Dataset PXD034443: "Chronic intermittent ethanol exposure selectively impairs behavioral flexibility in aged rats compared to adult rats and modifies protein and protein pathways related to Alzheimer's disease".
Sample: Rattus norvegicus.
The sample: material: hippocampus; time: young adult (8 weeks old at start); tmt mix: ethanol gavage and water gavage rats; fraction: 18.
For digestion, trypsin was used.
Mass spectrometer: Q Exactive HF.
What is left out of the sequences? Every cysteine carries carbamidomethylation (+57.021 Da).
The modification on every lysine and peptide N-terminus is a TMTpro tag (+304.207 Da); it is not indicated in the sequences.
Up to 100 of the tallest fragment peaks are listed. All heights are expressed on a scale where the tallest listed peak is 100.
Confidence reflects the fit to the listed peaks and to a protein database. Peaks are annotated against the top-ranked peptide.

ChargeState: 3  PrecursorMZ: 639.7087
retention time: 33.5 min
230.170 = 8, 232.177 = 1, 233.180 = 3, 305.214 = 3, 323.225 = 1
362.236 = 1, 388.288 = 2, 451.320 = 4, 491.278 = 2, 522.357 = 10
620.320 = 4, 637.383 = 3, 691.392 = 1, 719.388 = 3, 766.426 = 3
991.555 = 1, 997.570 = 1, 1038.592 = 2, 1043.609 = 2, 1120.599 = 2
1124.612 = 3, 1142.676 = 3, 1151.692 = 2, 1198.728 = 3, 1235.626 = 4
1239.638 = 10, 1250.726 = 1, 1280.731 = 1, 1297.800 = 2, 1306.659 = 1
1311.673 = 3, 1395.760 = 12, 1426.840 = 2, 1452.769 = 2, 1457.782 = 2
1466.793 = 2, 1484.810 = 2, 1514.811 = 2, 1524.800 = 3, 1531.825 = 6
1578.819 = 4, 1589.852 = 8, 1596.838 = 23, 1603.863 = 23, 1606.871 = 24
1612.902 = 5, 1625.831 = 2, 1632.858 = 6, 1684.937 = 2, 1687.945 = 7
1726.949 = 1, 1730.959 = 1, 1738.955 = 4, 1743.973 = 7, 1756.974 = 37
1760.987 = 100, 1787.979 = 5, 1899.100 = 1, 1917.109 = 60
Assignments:
305.214: whole tag
362.236: b1
451.320: y1
491.278: b2
522.357: y2
620.320: b3
637.383: y3
691.392: a4
719.388: b4
766.426: y4
1151.692: b5
1198.728: y5
1280.731: b6
1297.800: y6
1395.760: b7
1426.840: y7
1466.793: b8
1917.109: prec
Peptide call: GEEVKEDAK [90%]
Mods: only the fixed ones; Chemical formula: C65[13C]21H144N14[15N]6O27; Mass error: +0.3 ppm; Bonds covered: 8 of 8; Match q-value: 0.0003; Source protein: Cytosolic carboxypeptidase 1 (Agtpbp1, A6KAI4); Position in protein: 486-494; Precursor neutral mass: 1916.104 Da